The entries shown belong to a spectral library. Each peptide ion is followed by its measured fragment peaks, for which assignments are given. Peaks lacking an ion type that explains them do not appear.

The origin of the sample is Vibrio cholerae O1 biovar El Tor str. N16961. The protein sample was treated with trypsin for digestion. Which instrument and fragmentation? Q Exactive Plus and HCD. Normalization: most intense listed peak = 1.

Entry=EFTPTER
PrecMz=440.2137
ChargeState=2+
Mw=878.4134
102.0549  0.090 "a1"
120.0803  0.505 "immonium F"
158.0917  0.043 "y1-NH3"
171.1115  0.087 "int TP-CO"
175.1181  0.337 "y1"
181.0960  0.039 "int TP-H2O"
199.1070  0.047 "int TP"
249.1221  0.317 "a2"
251.6333  0.250 "y4++"
259.1063  0.086 "b2-H2O"
277.1176  0.051 "b2"
293.1512  0.043 "y5-H2O++"
304.1600  0.063 "y2"
360.1543  0.103 "b3-H2O"
405.2068  0.260 "y3"
484.2530  0.055 "y4-H2O"
485.2357  0.046 "y4-NH3"
502.2597  1.000 "y4"
603.3049  0.289 "y5"
750.3766  0.044 "y6"
$$$$
Reliability: near certain